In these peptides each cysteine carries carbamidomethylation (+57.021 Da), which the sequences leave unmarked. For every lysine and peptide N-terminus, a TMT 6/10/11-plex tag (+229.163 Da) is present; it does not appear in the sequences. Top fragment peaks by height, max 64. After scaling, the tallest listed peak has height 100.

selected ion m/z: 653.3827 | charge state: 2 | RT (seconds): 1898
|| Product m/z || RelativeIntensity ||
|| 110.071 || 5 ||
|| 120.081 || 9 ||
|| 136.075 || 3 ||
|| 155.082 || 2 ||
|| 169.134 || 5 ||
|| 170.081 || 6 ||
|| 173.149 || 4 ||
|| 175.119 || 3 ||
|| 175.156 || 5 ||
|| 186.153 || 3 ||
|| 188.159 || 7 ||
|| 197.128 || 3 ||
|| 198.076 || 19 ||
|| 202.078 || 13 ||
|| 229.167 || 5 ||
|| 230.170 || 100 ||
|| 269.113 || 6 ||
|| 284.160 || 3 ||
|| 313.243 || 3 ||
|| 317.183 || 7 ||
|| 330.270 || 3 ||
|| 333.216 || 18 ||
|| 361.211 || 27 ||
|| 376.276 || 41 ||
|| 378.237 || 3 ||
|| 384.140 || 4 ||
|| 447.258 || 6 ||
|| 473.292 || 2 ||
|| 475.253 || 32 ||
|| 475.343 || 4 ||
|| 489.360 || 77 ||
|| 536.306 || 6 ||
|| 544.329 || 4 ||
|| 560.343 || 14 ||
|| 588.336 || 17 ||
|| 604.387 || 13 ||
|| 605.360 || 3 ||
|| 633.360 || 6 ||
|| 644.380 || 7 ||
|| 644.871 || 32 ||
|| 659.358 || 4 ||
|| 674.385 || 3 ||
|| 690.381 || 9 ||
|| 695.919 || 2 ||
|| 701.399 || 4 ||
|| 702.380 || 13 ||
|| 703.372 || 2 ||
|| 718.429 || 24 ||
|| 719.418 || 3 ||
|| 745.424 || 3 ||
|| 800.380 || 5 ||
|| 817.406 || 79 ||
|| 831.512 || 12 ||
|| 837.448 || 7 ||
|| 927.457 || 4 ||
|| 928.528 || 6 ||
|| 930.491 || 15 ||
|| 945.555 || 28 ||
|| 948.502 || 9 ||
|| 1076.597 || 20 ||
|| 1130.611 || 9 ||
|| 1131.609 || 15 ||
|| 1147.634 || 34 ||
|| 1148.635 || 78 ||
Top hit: MNLNDLK (99%)
Modifications: only the fixed ones
Elemental formula: C51[13C]8H102N12[15N]2O16S
Explained intensity: 62%
Backbone bonds with an ion: 6 of 6
Protein: chorismate mutase (EU348_21155, A0A411DT62)
Protein positions: 1-7
Order taken from the database: none
Assigned peaks: 230.170: whole tag; 333.216: a1; 361.211: b1; 376.276: y1; 447.258: a2; 475.253: b2; 489.360: y2; 560.343: a3; 588.336: b3; 604.387: y3; 644.380: precursor-H2O++; 644.871: precursor-NH3++; 674.385: a4; 701.399: y4-NH3; 702.380: b4; 718.429: y4; 800.380: b5-NH3; 817.406: b5; 831.512: y5; 928.528: y6-NH3; 930.491: b6; 945.555: y6

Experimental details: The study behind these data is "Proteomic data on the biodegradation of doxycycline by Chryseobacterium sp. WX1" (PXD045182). Species of origin: Chryseobacterium sp. P567. Conditions of this sample: strain: WX1; material: cells; time: 24 h; medium: doxycycline degradation medium. The proteins had been digested by trypsin. Instrument used: Orbitrap Exploris 480. Fragmentation used: HCD.